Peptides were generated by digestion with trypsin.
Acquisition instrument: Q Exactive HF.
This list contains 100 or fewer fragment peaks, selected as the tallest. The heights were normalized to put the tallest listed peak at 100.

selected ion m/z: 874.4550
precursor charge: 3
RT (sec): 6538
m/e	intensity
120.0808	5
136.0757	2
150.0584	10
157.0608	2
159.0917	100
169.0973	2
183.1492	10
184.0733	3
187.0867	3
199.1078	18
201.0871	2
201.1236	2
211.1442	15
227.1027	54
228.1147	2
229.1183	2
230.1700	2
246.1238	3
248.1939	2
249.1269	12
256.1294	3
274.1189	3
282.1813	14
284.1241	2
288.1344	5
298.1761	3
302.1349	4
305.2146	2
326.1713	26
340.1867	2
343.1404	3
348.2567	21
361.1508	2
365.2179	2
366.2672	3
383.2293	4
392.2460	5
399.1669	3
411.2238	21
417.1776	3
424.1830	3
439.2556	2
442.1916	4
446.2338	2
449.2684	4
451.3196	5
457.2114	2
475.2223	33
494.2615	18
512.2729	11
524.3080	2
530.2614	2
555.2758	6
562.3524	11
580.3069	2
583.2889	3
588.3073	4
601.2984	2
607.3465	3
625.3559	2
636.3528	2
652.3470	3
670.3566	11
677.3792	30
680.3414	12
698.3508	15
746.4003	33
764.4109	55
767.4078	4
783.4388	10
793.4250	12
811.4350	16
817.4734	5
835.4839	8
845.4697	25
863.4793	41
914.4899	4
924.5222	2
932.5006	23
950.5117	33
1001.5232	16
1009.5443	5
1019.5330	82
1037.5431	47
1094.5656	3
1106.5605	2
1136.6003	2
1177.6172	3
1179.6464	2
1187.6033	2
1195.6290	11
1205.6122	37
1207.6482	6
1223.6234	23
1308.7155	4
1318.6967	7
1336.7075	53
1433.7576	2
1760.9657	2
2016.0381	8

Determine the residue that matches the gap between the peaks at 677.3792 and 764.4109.
The separation is 87.0317, consistent with serine (S) at residue mass 87.0320.

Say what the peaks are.
150.06 y(1)+ +M, 249.13 y(2)+ +V, 475.22 y(4)+ +PE, 588.31 y(5)+ +L, 392.25 b(1)+ +(tmtpro)-S, 449.27 b(2)+ +G, 562.35 b(3)+ +L, 677.38 b(4)+ +D, 764.41 b(5)+ +S, 863.48 b(6)+ +V, 950.51 b(7)+ +S, 1037.54 b(8)+ +S, 1223.62 b(9)+ +W, 1336.71 b(10)+ +L, 1433.76 b(11)+ +P, 457.21 y(4)-H2O+, 746.40 b(5)-H2O+, 845.47 b(6)-H2O+, 932.50 b(7)-H2O+, 1019.53 b(8)-H2O+, 1205.61 b(9)-H2O+, 1318.70 b(10)-H2O+, 2016.04 b(16)-H2O+, 835.48 a(6)+, 1009.54 a(8)+, 1195.63 a(9)+, 1308.72 a(10)+, 183.15 int(LP-CO), 199.11 int(PE-CO), 201.09 int(AE), 201.12 int(LD-CO), 211.14 int(LP), 227.10 int(PE), 229.12 int(LD), 246.12 int(SW-CO), 274.12 int(SW), 282.18 int(PLA), 284.12 int(DSV-H2O), 288.13 int(TW), 302.13 int(DSV), 326.17 int(PEV), 340.19 int(LPE), 343.14 int(SSW-H2O), 361.15 int(SSW), 399.17 int(ETW-H2O), 411.22 int(PLAE), 417.18 int(ETW), 439.26 int(LPEV), 512.27 int(PLAET), 530.26 int(ETWL), 698.35 int(PLAETW), 159.09 imm. W, 305.21 whole tag

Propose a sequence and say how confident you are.
(tmtpro)-SGLDSVSSWLPLAETWLPEVM
Conf.: high, 99%
Not ruled out: none

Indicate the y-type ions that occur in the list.
y1, y2, y4 and y5.

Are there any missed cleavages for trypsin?
None were missed.

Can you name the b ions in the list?
b1, b2, b3, b4, b5, b6, b7, b8, b9, b10 and b11.